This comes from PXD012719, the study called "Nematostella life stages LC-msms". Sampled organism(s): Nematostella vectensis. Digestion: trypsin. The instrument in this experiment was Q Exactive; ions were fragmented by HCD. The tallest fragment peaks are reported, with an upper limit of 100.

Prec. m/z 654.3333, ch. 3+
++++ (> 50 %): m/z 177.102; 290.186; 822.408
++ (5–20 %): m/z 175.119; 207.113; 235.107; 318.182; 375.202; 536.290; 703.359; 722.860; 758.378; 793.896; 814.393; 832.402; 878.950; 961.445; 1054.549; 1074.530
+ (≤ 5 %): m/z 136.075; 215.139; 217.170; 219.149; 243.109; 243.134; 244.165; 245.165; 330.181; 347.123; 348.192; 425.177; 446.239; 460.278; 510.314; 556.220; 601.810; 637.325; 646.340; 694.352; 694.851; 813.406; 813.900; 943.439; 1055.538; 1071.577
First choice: [Carbamidomethyl]-FLGAAGNAMPTSC[Carbamidomethyl]VPVRR (0.85) or something else (0.15)
Modifications: carbamidomethylation on the N-terminus and carbamidomethylation on C13
Molecular formula: C83H137N27O24S2
Monoisotopic mass: 1959.9771 Da
Explained intensity: 76%
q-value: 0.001
Precursor neutral mass: 1959.978 Da
Fragment matches:
ion	m/z
y1	175.119
a1	177.102
internal-AGN	243.109
a2	290.186
b2	318.182
b3	375.202
b4	446.239
y4-NH3	510.314
y9++	536.290
y10++	601.810
y11++	637.325
y12++	694.352
y12++ isotope	694.851
y13++	722.860
y14++	758.378
y15++	793.896
y16-H2O++	813.406
y16-NH3++	813.900
y16++	822.408
y17++	878.950
y9-NH3	1054.549
y9	1071.577